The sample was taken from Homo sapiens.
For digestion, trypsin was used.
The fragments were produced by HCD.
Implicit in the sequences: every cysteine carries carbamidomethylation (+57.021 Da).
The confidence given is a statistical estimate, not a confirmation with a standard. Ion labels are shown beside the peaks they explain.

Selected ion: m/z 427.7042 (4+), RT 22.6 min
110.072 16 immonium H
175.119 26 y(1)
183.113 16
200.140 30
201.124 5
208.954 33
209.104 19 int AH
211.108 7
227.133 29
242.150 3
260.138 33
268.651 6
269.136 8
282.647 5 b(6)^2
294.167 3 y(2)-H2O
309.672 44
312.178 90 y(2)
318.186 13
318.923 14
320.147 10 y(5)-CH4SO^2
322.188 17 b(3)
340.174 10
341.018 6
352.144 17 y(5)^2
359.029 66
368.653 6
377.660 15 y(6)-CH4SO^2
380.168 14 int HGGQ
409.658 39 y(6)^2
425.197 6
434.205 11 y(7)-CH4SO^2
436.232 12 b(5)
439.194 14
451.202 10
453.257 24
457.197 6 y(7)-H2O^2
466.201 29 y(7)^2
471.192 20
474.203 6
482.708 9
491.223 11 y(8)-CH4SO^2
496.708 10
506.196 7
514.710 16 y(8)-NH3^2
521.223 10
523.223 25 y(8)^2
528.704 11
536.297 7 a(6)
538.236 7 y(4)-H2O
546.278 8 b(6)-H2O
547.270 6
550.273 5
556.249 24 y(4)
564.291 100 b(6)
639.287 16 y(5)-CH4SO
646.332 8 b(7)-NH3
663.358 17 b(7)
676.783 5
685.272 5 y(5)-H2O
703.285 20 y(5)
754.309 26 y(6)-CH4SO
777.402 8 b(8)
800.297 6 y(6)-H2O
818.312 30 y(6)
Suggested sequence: LAHGGQVNLDM(+15.99)EDHR [confident]
Molecular formula: C69H110N24O25S | Calculated mass: 1706.7795 Da | Mass error: +4.8 ppm | Cleavages seen: 10 of 14 | Taxon: Homo sapiens | Order not fixed by the main ion series: L1-H3, E12-D13